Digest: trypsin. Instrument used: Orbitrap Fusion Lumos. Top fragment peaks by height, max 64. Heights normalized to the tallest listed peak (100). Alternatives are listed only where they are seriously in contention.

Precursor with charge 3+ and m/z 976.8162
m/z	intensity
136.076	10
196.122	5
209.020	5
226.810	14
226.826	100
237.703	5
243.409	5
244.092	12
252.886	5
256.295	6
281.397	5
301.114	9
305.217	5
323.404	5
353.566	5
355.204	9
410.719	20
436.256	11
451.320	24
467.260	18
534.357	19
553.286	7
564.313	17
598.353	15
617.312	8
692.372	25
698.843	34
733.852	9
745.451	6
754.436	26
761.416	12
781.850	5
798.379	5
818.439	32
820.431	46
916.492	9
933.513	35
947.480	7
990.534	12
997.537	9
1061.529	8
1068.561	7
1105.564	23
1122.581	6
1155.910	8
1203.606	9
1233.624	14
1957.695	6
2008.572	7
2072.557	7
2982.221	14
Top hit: (tmtpro)-MQQQLGDQYSELAANEGYM(ox)K(tmtpro), probability 99%
Mods: a TMTpro tag on the N-terminus, oxidation on M19 and a TMTpro tag on K20; Mass error: -0.8 ppm; Share of listed intensity explained: 50%; Observed mass: 2927.427 Da; Order not shown by the fragments: Y9-L12
What each peak is: immonium Y (136.076), internal DQ (244.092), internal GDQ (301.114), whole tag (305.217), b1 (436.256), y1 (451.320), y2-64 (534.357), b2 (564.313), y2 (598.353), b3 (692.372), y3 (761.416), y4 (818.439), b4 (820.431), b5-17 (916.492), b5 (933.513), y5 (947.480), b6 (990.534), y6 (1061.529), y7-64 (1068.561), b7 (1105.564), y8 (1203.606), b8 (1233.624)